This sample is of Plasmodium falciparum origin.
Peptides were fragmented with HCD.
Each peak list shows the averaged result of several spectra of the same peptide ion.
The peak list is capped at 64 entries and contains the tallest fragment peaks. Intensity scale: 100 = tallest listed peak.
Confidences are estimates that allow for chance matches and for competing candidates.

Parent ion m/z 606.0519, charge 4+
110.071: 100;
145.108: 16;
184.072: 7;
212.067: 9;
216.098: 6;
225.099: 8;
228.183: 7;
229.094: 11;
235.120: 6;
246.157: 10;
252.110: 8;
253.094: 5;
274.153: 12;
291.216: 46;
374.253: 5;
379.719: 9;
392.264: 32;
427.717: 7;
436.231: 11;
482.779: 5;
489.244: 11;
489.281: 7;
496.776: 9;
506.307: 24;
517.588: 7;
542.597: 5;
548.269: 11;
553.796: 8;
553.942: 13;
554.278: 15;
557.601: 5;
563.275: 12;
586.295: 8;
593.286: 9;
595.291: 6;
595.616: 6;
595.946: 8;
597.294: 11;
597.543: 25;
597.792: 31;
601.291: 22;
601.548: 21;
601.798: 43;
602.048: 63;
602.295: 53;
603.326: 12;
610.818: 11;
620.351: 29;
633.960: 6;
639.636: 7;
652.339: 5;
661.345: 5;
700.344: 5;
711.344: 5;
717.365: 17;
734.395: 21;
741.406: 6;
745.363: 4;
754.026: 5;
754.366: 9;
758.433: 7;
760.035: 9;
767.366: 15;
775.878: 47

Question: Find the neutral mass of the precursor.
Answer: M = (m/z − 1.00728) × 4 = 2420.178 Da.

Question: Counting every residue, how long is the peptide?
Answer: 18 residues in total.

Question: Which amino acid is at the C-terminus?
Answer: Residue: lysine (K).

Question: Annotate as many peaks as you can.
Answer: y1 at 291.216, y2 at 392.264, y3 at 506.307, y4 at 620.351, y5 at 734.395, y6++ at 436.231, y9++ at 601.291, b1 at 274.153, b3 at 489.244, b5 at 758.433, b5++ at 379.719, b7++ at 496.776, b8++ at 553.796, b9++ at 610.818, b10++ at 661.345, b12++ at 775.878, b12+++ at 517.588, b13+++ at 563.275, y2-H2O at 374.253, y3-NH3 at 489.281, y4-NH3 at 603.326, y5-NH3 at 717.365, y6-NH3++ at 427.717, b5-NH3 at 741.406, b10-H2O++ at 652.339, b12-NH3++ at 767.366, a1 at 246.157, prec-H2O++++ at 601.548, prec-NH3++++ at 601.798, internal TN at 216.098, internal DH-CO at 225.099, internal NN at 229.094, internal PH at 235.120, internal HN at 252.110, internal DH at 253.094, immonium H at 110.071, whole tag at 145.108, prec-NH3++++ M+1 at 602.048, prec-NH3++++ M+2 at 602.295

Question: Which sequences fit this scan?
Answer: [iTRAQ4plex]-ETNIRPHNNTNDHNNNTK[iTRAQ4plex]
Assignment confidence: 99%

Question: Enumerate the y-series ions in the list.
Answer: y1, y2, y3, y4, y5, y6 and y9.

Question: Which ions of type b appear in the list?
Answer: b1, b3, b5, b7, b8, b9, b10, b12 and b13.